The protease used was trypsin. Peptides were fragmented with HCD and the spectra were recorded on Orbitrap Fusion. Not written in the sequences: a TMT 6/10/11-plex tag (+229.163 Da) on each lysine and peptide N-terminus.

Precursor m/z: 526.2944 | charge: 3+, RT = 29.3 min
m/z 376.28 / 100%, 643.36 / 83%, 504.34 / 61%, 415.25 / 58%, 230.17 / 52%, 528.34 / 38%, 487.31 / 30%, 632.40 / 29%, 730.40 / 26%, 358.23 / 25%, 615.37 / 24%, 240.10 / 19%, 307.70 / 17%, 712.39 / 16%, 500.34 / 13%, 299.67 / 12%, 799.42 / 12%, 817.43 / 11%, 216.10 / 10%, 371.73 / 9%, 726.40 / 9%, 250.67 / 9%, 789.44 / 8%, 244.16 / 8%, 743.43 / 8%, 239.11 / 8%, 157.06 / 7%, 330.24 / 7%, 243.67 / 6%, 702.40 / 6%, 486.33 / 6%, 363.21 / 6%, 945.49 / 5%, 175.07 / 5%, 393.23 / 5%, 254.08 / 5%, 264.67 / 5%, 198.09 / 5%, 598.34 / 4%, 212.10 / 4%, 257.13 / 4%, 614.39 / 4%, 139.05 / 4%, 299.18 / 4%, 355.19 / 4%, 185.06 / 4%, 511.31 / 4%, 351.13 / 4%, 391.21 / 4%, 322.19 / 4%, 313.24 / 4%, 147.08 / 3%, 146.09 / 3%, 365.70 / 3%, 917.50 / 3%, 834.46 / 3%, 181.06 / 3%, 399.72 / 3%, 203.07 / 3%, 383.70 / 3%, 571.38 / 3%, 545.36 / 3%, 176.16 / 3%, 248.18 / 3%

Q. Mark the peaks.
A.
y1: 376.28
y2: 504.34
y3: 632.40
b1: 358.23
b2: 415.25
b3: 528.34
b4: 643.36
b5: 730.40
b6: 817.43
b7: 945.49
y2-H2O: 486.33
y2-NH3: 487.31
y2-NH3++: 244.16
y3-H2O: 614.39
y3-NH3: 615.37
y4-NH3: 743.43
y6-NH3: 917.50
b3-NH3: 511.31
b5-H2O: 712.39
b6-H2O: 799.42
a1: 330.24
a3: 500.34
a5: 702.40
a6: 789.44
internal SS-CO: 147.08
internal SS-H2O: 157.06
internal SS: 175.07
internal DS-H2O: 185.06
internal SQ-H2O: 198.09
internal DS: 203.07
internal SQ: 216.10
internal QQ: 257.13
cleaved tag: 230.17

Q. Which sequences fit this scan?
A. QGLDSSQQQK
Confidence in the match: confident

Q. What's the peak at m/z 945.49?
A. m/z 945.49 represents b7, namely the first 7 residues (QGLDSSQ), charge 1+.

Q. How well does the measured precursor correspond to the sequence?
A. -0.5 ppm, based on a calculated m/z of 526.2947.

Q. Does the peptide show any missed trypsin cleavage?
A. No, none.